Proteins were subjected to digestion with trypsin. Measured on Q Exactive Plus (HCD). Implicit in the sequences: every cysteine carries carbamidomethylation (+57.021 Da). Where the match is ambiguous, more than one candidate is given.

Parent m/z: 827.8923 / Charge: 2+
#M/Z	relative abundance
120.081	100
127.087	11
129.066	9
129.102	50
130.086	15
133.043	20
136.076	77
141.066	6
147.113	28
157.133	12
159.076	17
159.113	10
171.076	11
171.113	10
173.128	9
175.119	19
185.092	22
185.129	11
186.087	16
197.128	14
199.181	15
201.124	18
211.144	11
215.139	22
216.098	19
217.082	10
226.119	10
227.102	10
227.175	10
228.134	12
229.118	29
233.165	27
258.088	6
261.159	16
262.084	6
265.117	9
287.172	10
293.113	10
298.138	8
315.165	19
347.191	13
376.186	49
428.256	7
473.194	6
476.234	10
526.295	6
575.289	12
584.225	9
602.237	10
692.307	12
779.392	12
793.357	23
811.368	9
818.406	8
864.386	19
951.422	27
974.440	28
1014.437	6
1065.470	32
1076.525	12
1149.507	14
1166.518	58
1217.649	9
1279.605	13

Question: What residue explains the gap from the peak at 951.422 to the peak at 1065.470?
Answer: Measured gap 114.048 versus residue mass 114.043: a match to asparagine (N).

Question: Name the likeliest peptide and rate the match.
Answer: LDFLTNSATSEEAEK
Probability: 99%

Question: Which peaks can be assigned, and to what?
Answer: {"F immonium": 120.081, "y11": 1166.518, "y1-H2O": 129.102, "b3": 376.186, "y10": 1065.470, "b2": 229.118, "y1": 147.113, "int(FL-CO)": 233.165, "y9": 951.422, "y7": 793.357, "int(LT)": 215.139, "y8": 864.386, "int(TN)": 216.098, "a2": 201.124, "int(SA)": 159.076, "int(FL)": 261.159, "y1-NH3": 130.086, "int(LT-H2O)": 197.128, "y3": 347.191, "y12": 1279.605, "y6": 692.307, "y4": 476.234, "int(SE)": 217.082, "int(SA-H2O)": 141.066}